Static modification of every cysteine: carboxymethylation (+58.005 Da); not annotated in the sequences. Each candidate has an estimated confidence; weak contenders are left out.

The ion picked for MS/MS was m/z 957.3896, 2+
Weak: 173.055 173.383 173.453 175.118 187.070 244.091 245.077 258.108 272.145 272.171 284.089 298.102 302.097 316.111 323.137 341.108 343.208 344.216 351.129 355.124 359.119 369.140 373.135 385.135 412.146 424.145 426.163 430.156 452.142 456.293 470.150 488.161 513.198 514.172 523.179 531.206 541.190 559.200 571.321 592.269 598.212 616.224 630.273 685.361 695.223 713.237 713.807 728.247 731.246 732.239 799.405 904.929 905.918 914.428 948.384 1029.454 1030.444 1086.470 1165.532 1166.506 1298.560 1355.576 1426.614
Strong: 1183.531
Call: GDEGEAGDPGDDNNDIAPR, very strong
Modifications: none
Precursor mass error: -1.3 ppm
Intensity explained: 88%
Cleavages seen: 17 of 18
Protein match: Collagen alpha-1(VI) chain (COL6A1, P12109)
Position in protein: 547-565
Protein's organism: Homo sapiens
Order not shown by the fragments: G1-D2
Interpreted peaks:
173.055  b(2)
175.118  y(1)
187.070  int EG
244.091  int AGD
245.077  int DE
258.108  int GEA
272.171  y(2)
284.089  b(3)-18
298.102  int EGE-18
302.097  b(3)
316.111  int EGE
341.108  b(4)-18
343.208  y(3)
359.119  b(4)
373.135  int EAGD
385.135  int DPGD
456.293  y(4)
470.150  b(5)-18
488.161  b(5)
531.206  a(6)
541.190  b(6)-18
559.200  b(6)
571.321  y(5)
592.269  y(11)^2
598.212  b(7)-18
616.224  b(7)
685.361  y(6)
713.237  b(8)-18
713.807  y(14)^2
731.246  b(8)
799.405  y(7)
914.428  y(8)
948.384  parent-18^2
1029.454  y(9)
1086.470  y(10)
1165.532  y(11)-18
1166.506  y(11)-17
1183.531  y(11)
1298.560  y(12)
1355.576  y(13)
1426.614  y(14)

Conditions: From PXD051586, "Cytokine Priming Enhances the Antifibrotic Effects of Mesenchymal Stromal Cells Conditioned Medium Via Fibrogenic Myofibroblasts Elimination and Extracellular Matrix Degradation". Organism(s): Homo sapiens. Sample conditions: strain: adipose-derived mesenchymal stromal cells; material: conditioned medium; treatment: none (resting); extract: proteins retained on 3 kDa filter. The peptides come from proteins digested with trypsin. Measurements were performed with Orbitrap Fusion as the instrument.